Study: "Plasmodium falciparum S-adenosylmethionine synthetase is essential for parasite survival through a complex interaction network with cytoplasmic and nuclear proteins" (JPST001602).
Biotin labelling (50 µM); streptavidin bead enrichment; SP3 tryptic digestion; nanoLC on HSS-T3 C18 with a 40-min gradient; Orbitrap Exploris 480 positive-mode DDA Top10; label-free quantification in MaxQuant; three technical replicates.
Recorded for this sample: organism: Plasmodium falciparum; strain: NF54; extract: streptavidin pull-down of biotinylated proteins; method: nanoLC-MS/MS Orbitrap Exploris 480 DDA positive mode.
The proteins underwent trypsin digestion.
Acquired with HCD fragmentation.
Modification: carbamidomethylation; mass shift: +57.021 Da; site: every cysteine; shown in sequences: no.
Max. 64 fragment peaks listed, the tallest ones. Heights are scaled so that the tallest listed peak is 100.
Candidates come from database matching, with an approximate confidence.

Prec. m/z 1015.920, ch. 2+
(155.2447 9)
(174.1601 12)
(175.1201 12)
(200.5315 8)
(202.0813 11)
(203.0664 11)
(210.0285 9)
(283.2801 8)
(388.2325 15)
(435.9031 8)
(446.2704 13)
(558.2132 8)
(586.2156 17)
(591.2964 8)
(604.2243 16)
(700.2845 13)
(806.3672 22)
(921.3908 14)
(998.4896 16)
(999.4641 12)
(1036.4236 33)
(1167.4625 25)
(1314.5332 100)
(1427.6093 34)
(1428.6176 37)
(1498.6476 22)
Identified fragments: y1 at 175.1201, y3 at 388.2325, y7 at 806.3672, y8 at 921.3908, y9 at 1036.4236, y10 at 1167.4625, y11 at 1314.5332, y12 at 1427.6093, y13 at 1498.6476, b2 at 203.0664, b6 at 604.2243, b6-H2O at 586.2156, b7-NH3 at 700.2845, int(NS) at 202.0813, y12 isotope at 1428.6176
Proposed peptide: SDENSAIFMDDSESDVNR
Match probability: 0.99
Modifications: none | Formula: C80H123N23O37S | Matched intensity: 77% | Cleavages seen: 10 of 17 | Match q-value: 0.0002 | Precursor neutral mass: 2029.825 Da | Order not fixed by the main ion series: S1-D2, E3-S5, S12-D15, V16-N17